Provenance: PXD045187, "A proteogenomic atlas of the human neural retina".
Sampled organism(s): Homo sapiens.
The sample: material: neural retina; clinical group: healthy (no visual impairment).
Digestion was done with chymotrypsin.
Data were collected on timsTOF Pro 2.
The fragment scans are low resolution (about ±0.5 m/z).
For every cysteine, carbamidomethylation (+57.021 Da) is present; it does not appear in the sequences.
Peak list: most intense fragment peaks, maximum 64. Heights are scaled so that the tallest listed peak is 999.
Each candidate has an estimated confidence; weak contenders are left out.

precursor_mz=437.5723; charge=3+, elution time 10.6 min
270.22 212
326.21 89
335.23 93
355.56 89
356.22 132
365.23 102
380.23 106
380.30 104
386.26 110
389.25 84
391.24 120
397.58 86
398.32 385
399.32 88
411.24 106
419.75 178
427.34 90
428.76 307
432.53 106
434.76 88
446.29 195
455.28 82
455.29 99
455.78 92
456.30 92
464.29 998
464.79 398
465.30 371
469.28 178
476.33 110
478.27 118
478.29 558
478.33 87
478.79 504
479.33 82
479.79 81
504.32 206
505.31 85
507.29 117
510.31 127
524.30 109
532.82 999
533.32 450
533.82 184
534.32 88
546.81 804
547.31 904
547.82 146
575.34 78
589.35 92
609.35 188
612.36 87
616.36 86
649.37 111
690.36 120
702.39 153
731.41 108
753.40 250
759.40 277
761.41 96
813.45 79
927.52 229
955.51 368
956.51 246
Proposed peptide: RLKCGSGPVHIS (99%)
Calculated monoisotopic mass: 1309.6925 Da; Precursor error: +2.0 ppm; Matched intensity: 31%; Cleavages seen: 8 of 11; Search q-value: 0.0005; From protein: Nucleophosmin (NPM1, P06748); Protein positions: 101-112; Organism: Homo sapiens; Precursor neutral mass: 1309.695 Da; Termini: one end was not made by the enzyme; Order not shown by the fragments: R1-L2, G5-S6, I11-S12
Fragment ions: 546.81 is b10++, 478.29 is b9++, 398.32 is b3, 955.51 is b9, 428.76 is b8++, 759.40 is b7, 753.40 is y8, 956.51 is b9 13C, 270.22 is b2, 609.35 is y6, 702.39 is b6, 356.22 is y3, 380.23 is b7++ or b3-H2O, 455.29 is y4, 399.32 is b3 13C